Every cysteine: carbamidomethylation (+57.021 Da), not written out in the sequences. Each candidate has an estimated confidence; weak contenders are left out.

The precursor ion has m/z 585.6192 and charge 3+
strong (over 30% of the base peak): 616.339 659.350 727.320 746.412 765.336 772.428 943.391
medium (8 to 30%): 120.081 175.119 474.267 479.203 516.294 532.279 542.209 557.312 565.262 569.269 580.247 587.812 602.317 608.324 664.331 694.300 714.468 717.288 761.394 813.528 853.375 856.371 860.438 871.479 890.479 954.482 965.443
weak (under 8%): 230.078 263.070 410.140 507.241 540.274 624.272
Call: DNVTGVILSEFTGCSR - highly likely
Modified residues: only the fixed ones
Elemental formula: C73H119N21O27S
Bond coverage: 7 of 15
Protein's organism: Toxoplasma gondii
Labelled peaks: 175.119: y1 +R | 479.203: y4 +GCS | 580.247: y5 +T | 727.320: y6 +F | 856.371: y7 +E | 943.391: y8 +S | 230.078: b2 +DN | 120.081: immonium F

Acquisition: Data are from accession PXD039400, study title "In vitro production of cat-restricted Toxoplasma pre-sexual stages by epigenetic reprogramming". Species listed for the study: Homo sapiens and Toxoplasma gondii RH. Experimental condition: strain: RH AP2XII-1 mAID / AP2XI-2 mAID; material: infected human foreskin fibroblast cells; genotype: AP2XII-1 and AP2XI-2 conditional double knockdown (auxin-inducible degron); treatment: indole-3-acetic acid (AP2 depletion); time: 48 h; medium: DMEM with 10% fetal bovine serum. Proteolytic enzyme: trypsin. Mass spectrometer used: Q Exactive HF.